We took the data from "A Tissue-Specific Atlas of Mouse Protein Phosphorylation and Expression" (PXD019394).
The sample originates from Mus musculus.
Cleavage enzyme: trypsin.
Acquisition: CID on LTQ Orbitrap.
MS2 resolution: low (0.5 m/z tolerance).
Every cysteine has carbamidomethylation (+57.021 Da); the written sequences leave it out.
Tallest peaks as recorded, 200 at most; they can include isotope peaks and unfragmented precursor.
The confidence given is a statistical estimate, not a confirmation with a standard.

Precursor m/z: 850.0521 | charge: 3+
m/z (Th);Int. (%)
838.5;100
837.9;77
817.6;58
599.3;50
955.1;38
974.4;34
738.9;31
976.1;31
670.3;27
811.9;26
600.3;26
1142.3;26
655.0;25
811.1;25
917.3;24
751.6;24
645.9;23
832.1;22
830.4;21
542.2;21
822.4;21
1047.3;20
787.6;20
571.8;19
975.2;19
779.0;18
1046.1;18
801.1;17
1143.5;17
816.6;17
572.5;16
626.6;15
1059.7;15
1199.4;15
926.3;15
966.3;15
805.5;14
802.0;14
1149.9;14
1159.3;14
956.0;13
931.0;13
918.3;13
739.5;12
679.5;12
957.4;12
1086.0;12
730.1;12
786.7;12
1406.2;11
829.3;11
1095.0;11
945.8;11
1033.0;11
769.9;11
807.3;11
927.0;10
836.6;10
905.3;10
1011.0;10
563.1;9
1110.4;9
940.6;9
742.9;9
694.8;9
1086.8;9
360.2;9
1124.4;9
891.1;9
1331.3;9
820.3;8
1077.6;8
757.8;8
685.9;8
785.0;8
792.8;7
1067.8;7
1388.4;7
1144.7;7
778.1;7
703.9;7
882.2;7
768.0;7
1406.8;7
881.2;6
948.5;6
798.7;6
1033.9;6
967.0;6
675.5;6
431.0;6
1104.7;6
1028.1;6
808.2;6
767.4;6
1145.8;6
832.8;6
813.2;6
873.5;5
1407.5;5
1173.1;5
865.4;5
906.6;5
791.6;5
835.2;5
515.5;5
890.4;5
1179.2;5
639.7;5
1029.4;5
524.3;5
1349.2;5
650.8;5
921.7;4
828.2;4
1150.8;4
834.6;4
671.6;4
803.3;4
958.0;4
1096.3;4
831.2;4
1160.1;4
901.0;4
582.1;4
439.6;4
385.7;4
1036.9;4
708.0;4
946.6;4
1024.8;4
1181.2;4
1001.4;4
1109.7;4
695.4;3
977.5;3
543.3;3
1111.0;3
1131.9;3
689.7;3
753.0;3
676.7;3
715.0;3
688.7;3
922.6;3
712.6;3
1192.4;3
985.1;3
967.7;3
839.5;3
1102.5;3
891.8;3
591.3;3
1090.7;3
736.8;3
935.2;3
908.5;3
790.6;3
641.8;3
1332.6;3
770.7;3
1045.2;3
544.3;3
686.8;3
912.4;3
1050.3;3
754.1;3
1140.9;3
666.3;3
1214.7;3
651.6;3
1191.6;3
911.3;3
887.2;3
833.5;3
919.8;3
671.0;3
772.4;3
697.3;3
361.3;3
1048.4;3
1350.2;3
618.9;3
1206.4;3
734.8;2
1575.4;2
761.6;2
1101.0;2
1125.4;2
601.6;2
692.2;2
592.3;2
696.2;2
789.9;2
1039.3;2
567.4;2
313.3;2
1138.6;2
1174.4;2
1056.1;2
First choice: RSTAGS(+79.97)PPAAAGSGTGPAGSCAPAAGAGR
Confidence in the match: 60%
Other contenders: RS(+79.97)TAGSPPAAAGSGTGPAGSCAPAAGAGR (confidence 25%); RST(+79.97)AGSPPAAAGSGTGPAGSCAPAAGAGR (confidence 10%)
Localization is not certain.
Source protein: Glucocorticoid-induced transcript 1 protein (Glcci1, Q8K3I9)
Location: 21-49
Protein's organism: Mus musculus
Measured neutral mass: 2547.134 Da
Interpreted peaks (first sequence):
m/z 360.2: y4
m/z 361.3: y4+i
m/z 542.2: b6-H3PO4
m/z 543.3: b6-H3PO4+i
m/z 571.8: y13²⁺
m/z 599.3: y7
m/z 655.0: b16-H3PO4²⁺
m/z 670.3: y8
m/z 679.5: y16²⁺
m/z 694.8: b16-H2O²⁺
m/z 738.9: b18-H3PO4²⁺
m/z 751.6: y18²⁺
m/z 767.4: b19-H3PO4²⁺
m/z 786.7: y19²⁺
m/z 807.3: b9-H3PO4 or b19-H2O²⁺
m/z 811.1: b20-H3PO4²⁺
m/z 816.6: b19²⁺
m/z 817.6: parent-H3PO4³⁺
m/z 822.4: y20²⁺
m/z 830.4: y9
m/z 831.2: y9+i
m/z 891.1: b21-H3PO4²⁺
m/z 905.3: b9
m/z 917.3: y10
m/z 918.3: y10+i
m/z 926.3: b22-H3PO4²⁺
m/z 931.0: b21-H2O²⁺
m/z 955.1: y23²⁺
m/z 957.4: y11-NH3
m/z 966.3: b22-H2O²⁺
m/z 974.4: y11
m/z 1046.1: b25-H3PO4²⁺
m/z 1047.3: b11
m/z 1048.4: b11+i
m/z 1059.7: b24²⁺
m/z 1086.0: b25-H2O²⁺
m/z 1095.0: b25²⁺
m/z 1124.4: y13-H2O
m/z 1138.6: b28-H3PO4²⁺
m/z 1142.3: y13
m/z 1143.5: y13+i
m/z 1149.9: b27-H2O²⁺
m/z 1159.3: b27²⁺
m/z 1191.6: b13
m/z 1199.4: y14